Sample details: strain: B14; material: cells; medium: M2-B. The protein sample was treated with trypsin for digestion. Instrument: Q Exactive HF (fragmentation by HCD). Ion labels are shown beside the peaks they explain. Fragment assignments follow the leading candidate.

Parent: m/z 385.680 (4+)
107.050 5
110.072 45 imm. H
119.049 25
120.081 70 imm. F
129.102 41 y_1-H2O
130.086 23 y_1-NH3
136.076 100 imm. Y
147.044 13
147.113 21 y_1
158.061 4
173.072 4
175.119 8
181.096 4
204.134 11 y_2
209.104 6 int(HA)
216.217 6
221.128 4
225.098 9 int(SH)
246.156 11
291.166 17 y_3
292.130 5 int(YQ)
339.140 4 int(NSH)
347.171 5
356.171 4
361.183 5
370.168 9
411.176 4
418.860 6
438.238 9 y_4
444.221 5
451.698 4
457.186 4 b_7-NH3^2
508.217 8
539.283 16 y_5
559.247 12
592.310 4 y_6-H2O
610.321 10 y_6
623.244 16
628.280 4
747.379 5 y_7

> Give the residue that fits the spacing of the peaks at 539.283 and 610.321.
Subtraction gives 71.038, which matches the residue mass of alanine (A) (71.037).

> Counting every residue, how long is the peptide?
A total of 13 residues.

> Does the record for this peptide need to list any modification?
No, none.

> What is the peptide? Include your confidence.
YNSHYQHATFSGK (confidence 0.99)

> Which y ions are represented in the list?
y1, y2, y3, y4, y5, y6 and y7.

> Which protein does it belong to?
TonB-dependent receptor domain protein (PBR_1380, D8DSX8), residues 355 to 367.